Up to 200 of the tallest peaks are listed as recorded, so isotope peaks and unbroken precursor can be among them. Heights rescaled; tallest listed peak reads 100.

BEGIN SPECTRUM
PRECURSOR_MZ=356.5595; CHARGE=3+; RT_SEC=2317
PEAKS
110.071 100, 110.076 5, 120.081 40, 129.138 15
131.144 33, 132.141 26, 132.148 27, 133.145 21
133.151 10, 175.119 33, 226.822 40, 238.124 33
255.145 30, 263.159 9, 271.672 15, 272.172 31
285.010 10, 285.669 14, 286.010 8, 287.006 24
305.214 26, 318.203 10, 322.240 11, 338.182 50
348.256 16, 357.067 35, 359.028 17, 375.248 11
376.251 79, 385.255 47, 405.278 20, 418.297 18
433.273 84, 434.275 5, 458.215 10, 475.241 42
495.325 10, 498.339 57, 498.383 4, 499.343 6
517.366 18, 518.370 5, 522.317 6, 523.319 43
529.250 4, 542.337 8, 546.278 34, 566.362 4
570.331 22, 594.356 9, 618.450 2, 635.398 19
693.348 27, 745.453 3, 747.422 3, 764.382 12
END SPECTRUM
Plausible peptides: {"(tmtpro)-AGLHIPR": "99%"}
Modified residues: a TMTpro tag on the N-terminus
Error: -0.5 ppm
Share of listed intensity explained: 49%
Backbone bonds with an ion: 6 of 6
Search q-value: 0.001
Source protein: Uncharacterized protein (AZI86_02580, A0A150WNA1)
Residues: 195-201
Organism: Bdellovibrio bacteriovorus
Neutral mass: 1066.657 Da
Peak labels: [(110.07, "immonium H"), (433.27, "b2"), (376.25, "b1"), (385.26, "y3"), (175.12, "y1"), (131.14, "tag reporter"), (272.17, "y2"), (255.15, "y2-NH3"), (132.15, "tag reporter"), (305.21, "intact tag"), (132.14, "tag reporter"), (133.15, "tag reporter"), (405.28, "a2"), (635.40, "y5"), (348.26, "a1"), (129.14, "tag reporter"), (318.20, "y5++"), (133.15, "tag reporter"), (522.32, "y4"), (434.28, "b2 isotope")]

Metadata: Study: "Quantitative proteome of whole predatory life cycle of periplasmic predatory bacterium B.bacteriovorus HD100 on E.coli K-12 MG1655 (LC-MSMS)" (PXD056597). The specimen is from Bdellovibrio bacteriovorus HD100. Sample details: strain: HD100 and K-12 MG1655; material: cell pellet; genotype: wild type; medium: Ca/HEPES buffer. Digestion protease: trypsin. Data acquired on Orbitrap Fusion Lumos.